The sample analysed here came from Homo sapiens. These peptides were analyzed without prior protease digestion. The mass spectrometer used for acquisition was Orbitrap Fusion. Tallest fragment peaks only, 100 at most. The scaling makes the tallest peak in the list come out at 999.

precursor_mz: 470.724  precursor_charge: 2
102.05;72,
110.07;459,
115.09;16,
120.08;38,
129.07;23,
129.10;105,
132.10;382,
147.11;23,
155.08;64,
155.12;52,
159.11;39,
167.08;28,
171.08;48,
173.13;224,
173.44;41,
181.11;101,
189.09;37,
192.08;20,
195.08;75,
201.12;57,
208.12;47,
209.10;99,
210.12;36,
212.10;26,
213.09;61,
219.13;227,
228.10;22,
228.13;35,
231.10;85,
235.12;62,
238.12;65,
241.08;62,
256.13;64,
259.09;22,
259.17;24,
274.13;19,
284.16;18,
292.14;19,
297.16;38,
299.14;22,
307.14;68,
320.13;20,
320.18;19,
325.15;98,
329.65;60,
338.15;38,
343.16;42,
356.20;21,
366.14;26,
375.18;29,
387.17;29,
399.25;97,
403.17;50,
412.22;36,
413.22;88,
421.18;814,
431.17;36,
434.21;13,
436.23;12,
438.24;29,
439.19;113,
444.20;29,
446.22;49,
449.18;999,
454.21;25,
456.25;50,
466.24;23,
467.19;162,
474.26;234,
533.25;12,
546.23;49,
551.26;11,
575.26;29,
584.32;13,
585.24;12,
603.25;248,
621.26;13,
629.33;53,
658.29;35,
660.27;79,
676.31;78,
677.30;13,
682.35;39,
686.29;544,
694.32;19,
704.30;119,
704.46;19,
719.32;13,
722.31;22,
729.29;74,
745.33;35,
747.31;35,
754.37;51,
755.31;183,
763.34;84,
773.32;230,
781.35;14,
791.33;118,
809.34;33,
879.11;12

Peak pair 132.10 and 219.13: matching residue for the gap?
The distance between the peaks is 87.03, which fits the residue mass of serine (S), 87.03.

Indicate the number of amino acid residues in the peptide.
Residues: 9.

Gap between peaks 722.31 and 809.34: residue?
The gap amounts to 87.03; the matching residue is serine (S) at residue mass 87.03.

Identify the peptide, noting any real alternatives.
* EEAHPASSL (0.99)

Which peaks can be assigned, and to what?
{"a(1)+": 102.05, "immonium H": 110.07, "y(1)+": 132.10, "y(2)-H2O+": 201.12, "y(2)+": 219.13, "a(2)+": 231.10, "int(PAS-H2O)": 238.12, "b(2)-H2O+": 241.08, "int(PAS)": 256.13, "b(2)+": 259.09, "y(6)-H2O++": 297.16, "int(EAH-H2O)": 320.13, "int(EAH)": 338.15, "int(PASS)": 343.16, "a(4)+": 439.19, "b(4)-H2O+": 449.18, "y(5)-H2O+": 456.25, "b(4)+": 467.19, "y(5)+": 474.26, "b(5)-H2O+": 546.23, "y(7)+": 682.35, "a(7)+": 694.32, "b(7)-H2O+": 704.30, "b(7)+": 722.31, "a(8)+": 781.35, "b(8)-H2O+": 791.33, "b(8)+": 809.34}

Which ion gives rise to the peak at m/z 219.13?
m/z 219.13 is labelled y(2)+, which refers to the last 2 residues (SL), charge 1+.

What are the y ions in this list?
y1, y2, y5 and y7.